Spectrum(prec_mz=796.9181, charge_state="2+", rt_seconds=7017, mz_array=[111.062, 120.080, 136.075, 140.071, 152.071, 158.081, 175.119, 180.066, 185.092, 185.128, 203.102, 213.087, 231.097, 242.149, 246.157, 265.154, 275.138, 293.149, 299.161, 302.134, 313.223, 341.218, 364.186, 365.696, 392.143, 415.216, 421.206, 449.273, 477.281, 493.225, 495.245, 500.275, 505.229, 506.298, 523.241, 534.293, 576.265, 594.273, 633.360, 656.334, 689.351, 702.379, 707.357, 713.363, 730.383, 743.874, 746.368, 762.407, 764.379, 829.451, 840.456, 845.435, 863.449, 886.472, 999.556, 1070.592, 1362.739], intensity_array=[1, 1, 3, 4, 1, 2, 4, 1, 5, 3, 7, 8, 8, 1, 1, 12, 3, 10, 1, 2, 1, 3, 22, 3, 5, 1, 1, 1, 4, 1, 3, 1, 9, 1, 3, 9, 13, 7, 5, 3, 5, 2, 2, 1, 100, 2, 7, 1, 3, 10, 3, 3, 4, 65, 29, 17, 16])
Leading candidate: unassigned
Precursor neutral mass: 1591.822 Da

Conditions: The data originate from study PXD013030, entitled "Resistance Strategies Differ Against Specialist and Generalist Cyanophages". Digestion enzyme: trypsin. The spectra come from Q Exactive, and fragmentation was by HCD.